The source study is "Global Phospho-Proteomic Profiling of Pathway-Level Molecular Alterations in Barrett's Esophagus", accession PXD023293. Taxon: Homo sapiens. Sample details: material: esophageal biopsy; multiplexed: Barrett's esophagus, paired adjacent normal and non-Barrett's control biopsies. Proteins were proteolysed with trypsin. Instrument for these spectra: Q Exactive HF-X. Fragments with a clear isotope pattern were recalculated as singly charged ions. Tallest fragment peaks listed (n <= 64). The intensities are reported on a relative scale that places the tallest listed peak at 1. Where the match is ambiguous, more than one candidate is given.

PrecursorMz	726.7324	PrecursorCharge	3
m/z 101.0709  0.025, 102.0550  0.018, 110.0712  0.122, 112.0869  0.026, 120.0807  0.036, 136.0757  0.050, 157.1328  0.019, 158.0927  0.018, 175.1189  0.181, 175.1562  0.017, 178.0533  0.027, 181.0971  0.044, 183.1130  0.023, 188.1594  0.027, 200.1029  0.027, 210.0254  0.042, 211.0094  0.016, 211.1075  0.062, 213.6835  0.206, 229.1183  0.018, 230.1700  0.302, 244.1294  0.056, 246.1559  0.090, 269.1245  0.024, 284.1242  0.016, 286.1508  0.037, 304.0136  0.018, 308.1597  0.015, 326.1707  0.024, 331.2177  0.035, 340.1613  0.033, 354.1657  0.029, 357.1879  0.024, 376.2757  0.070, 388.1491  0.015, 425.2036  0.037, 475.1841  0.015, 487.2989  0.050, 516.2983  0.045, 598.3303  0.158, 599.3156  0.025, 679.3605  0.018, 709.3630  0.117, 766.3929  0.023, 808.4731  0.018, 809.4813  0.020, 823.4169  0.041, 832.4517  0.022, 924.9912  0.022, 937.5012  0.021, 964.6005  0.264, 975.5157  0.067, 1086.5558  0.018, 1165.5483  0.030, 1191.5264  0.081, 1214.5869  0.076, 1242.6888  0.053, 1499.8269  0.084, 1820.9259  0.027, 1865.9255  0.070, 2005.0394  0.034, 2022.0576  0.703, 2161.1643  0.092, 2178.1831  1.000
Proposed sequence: [+229.1629]-TGQYSGIYDC[+57.0215]AK[+229.1629]K[+229.1629]
P(correct): 0.99
Formula: C88[13C]12H159N20[15N]3O28S | Precursor error: -0.3 ppm | Share of listed intensity explained: 42% | Bond coverage: 8 of 12 | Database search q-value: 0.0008 | Taxon: Homo sapiens | Precursor neutral mass: 2177.175 Da
Peak assignments: y1 = 376.28, y4 = 964.60, y6 = 1242.69, y9 = 1499.83, b1 = 331.22, b3 = 516.30, b4 = 679.36, b5 = 766.39, b6 = 823.42, b9 = 1214.59, p = 2178.18, imm. Q = 101.07, imm. Y = 136.08, tag ion = 230.17